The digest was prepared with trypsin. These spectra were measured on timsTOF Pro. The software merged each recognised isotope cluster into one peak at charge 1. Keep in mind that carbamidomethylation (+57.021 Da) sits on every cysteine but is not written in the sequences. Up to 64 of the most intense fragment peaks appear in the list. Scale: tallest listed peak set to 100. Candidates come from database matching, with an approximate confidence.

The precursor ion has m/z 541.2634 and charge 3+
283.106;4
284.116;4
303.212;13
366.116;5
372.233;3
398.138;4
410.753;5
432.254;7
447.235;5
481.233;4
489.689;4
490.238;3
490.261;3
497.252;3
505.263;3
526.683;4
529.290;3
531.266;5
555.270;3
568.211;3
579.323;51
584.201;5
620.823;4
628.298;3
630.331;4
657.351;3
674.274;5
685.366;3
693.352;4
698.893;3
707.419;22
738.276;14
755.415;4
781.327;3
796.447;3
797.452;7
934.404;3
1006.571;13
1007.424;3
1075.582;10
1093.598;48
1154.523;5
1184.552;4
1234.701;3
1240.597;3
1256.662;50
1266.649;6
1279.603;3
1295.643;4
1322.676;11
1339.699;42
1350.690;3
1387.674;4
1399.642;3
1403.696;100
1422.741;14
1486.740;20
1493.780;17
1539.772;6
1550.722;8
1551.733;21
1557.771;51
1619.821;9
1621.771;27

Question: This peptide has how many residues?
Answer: It contains 13 residues.

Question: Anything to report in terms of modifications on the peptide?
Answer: Yes, list oxidation on M2 and oxidation on M3.

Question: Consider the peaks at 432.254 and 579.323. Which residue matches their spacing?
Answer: The step is 147.069; phenylalanine (F) has residue mass 147.068 and matches it.

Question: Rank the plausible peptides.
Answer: AM(ox)M(ox)YSGELKFEKR (very likely); or SMM(ox)YSGELKFEKR (long shot)

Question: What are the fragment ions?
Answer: y2 = 303.21 | y3 = 432.25 | y4 = 579.32 | y5 = 707.42 | y6++ = 410.75 | y8 = 1006.57 | y9 = 1093.60 | y10 = 1256.66 | y11 = 1403.70 | y12 = 1550.72 | b3 = 366.12 | y9-H2O = 1075.58 | y11-CH4SO = 1339.70 | y11-H2O++ = 693.35 | y12-CH4SO = 1486.74 | b7-CH4SO = 738.28 | prec = 1621.77 | internal-M(ox)YS = 398.14

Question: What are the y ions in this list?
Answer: y2, y3, y4, y5, y6, y8, y9, y10, y11 and y12.

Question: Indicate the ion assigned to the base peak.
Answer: The ion y11 gives the peak at m/z 1403.696; it corresponds to the last 11 residues (MYSGELKFEKR), charge 1+.

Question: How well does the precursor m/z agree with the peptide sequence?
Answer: A theoretical m/z of 541.2619 puts the error at +2.7 ppm.

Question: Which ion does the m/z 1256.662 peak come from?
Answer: The ion at m/z 1256.662 is y10, corresponding to the last 10 residues (YSGELKFEKR), charge 1+.